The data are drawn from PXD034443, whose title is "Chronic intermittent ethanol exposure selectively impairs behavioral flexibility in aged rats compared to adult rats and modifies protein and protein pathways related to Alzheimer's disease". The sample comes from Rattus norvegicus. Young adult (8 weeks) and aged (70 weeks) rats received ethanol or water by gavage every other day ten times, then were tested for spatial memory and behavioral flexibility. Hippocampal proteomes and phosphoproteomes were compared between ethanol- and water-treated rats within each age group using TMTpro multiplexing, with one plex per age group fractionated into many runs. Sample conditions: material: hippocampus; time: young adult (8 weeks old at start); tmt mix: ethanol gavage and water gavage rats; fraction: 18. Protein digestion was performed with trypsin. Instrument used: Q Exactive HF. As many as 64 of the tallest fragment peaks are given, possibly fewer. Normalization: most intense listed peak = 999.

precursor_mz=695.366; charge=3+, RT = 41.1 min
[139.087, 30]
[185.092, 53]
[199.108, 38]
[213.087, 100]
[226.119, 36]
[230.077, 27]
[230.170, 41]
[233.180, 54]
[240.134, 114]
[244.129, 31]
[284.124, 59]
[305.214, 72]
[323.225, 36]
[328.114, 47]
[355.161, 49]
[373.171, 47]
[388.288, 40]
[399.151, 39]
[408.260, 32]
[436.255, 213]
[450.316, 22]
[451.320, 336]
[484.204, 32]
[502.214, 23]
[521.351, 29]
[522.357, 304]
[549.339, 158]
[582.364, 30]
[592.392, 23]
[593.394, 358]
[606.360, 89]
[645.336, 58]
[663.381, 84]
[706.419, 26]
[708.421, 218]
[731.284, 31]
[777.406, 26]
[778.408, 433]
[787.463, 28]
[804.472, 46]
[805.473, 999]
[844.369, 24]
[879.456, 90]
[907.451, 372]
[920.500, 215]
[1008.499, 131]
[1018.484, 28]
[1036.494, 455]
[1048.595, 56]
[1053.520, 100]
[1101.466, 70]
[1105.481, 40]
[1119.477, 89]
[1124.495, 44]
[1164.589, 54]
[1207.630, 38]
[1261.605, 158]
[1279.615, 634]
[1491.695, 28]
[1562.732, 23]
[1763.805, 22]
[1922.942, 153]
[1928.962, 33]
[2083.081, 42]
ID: MLGGDEEK(tmtpro)DPDAAK(tmtpro)
Conf.: 90%
Modifications: a TMTpro tag on K8 and a TMTpro tag on K14
Elemental formula: C76[13C]14H148N18[15N]4O31S
Theoretical neutral mass: 2083.0753 Da
Cleavages seen: 6 of 13
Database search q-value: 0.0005
Protein's organism: Rattus norvegicus
Neutral mass: 2083.076 Da
Residues the ladder does not order: M1-K8
Fragment matches: 185.092 is internal-DP-CO | 213.087 is internal-DP | 230.077 is internal-GGD | 284.124 is internal-PDA | 305.214 is tag ion | 328.114 is internal-DPD | 355.161 is internal-PDAA | 399.151 is internal-DPDA | 451.320 is y1 | 522.357 is y2 | 593.394 is y3 | 708.421 is y4 | 787.463 is y5-H2O | 805.473 is y5 | 920.500 is y6 | 1164.589 is b8 | 1261.605 is b9-H2O | 1279.615 is b9 | 1491.695 is b11 | 1562.732 is b12